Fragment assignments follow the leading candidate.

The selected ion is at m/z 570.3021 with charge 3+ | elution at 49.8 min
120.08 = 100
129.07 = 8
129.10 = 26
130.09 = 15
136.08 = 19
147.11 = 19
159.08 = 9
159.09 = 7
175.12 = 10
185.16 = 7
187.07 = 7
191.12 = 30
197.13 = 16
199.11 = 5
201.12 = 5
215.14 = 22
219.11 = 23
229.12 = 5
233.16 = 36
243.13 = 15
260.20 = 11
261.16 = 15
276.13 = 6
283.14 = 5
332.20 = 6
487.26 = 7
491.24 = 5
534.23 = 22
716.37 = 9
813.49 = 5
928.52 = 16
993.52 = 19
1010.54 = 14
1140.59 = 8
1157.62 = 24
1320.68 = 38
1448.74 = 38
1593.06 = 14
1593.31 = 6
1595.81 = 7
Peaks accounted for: 175.12 y1+, 487.26 y5+, 1010.54 y11+, 1157.62 y12+, 1320.68 y13+, 1448.74 y14+, 1595.81 y15+, 261.16 b2+, 993.52 y11-NH3+, 1140.59 y12-NH3+, 716.37 y14-NH3++, 233.16 a2+, 159.08 int. GT, 197.13 int. PV, 276.13 int. FQ, 120.08 immonium F, 136.08 immonium Y
Interpretation: LFQYFGGGPVRGPGTR
Certainty: 90%
Modifications: none
Precursor mass error: -0.0 ppm
Explained intensity: 57%
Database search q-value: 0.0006
Protein match: Putative syntaxin binding protein-1,2,3 (A0A3Q0KLU6)
Residues: 504-519
Observed mass: 1707.884 Da

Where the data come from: The material is from Schistosoma mansoni. Experimental condition: material: esophageal fragment; time: adult, 45 days after mouse infection. The peptides result from digestion with trypsin.